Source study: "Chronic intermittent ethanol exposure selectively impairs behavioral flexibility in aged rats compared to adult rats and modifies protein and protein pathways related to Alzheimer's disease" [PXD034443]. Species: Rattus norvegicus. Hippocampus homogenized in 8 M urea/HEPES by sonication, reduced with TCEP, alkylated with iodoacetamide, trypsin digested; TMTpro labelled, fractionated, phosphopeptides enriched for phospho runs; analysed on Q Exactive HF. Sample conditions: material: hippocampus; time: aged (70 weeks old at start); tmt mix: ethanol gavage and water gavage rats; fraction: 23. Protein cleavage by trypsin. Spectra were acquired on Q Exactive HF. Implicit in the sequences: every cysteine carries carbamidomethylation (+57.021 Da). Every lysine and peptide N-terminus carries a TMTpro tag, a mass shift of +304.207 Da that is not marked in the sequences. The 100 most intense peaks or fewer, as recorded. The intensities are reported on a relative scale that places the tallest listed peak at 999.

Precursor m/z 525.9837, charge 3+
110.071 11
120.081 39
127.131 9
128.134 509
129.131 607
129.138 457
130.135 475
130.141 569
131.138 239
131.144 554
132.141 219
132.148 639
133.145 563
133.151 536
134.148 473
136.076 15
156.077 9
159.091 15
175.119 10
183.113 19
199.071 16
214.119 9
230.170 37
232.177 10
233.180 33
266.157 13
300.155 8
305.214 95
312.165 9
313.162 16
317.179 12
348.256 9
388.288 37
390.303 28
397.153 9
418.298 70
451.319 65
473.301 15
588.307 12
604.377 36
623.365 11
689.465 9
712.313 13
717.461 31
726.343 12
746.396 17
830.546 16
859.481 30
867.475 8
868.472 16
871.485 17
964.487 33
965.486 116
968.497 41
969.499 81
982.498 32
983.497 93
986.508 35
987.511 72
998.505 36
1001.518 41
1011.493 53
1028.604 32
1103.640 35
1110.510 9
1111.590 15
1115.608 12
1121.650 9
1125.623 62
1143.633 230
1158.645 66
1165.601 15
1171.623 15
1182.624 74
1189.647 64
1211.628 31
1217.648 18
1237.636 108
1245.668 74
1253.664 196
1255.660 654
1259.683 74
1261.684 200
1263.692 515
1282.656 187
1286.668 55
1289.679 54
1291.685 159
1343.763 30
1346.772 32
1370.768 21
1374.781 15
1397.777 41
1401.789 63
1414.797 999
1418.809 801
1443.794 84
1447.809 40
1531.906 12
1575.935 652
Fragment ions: 127.131: tag reporter, 128.134: tag reporter, 129.131: tag reporter, 129.138: tag reporter, 130.135: tag reporter, 130.141: tag reporter, 131.138: tag reporter, 131.144: tag reporter, 132.141: tag reporter, 132.148: tag reporter, 133.145: tag reporter, 133.151: tag reporter, 134.148: tag reporter, 159.091: immonium W, 305.214: cleaved tag, 390.303: a1, 418.298: b1, 451.319: y1, 604.377: b2, 689.465: a3, 717.461: b3, 746.396: y4, 830.546: b4, 859.481: y5, 1125.623: b7, 1158.645: y7, 1575.935: p
Interpretation: IWILTGDK, carrying a sodium ion in place of a proton (+21.982 Da) at an undetermined site - 40%; none of these - 60%
Precursor neutral mass: 1574.929 Da